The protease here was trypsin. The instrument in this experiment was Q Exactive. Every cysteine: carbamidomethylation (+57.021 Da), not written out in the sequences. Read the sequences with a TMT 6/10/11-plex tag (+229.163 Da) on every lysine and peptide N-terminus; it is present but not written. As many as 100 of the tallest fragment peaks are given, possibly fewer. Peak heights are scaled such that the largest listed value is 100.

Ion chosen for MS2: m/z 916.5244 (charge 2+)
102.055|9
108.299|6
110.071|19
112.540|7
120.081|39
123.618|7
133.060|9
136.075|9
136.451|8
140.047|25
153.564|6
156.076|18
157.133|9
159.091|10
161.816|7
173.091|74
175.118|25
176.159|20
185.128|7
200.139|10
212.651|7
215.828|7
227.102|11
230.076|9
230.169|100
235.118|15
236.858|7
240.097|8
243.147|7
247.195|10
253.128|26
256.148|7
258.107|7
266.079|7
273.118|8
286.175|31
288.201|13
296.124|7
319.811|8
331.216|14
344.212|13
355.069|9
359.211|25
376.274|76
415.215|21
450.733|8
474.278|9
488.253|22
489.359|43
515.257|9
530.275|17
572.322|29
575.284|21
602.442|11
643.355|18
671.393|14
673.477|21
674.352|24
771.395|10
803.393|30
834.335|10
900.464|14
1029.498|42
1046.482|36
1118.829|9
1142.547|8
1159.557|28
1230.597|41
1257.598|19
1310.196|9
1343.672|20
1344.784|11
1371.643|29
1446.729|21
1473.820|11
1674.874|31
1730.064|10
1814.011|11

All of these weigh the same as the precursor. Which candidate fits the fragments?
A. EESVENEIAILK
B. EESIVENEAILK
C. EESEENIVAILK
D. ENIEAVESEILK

A, which is EESVENEIAILK. How many b and y ions does each candidate match? 15 for A, 12 for B, 12 for C and 8 for D.

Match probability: 0.99
Peak assignments:
102.055 imm E
230.169 whole tag
331.216 a1
359.211 b1
376.274 y1
488.253 b2
489.359 y2
575.284 b3
602.442 y3
673.477 y4
674.352 b4
803.393 b5
1046.482 b7
1159.557 b8
1230.597 b9
1343.672 b10
1344.784 y10
1473.820 y11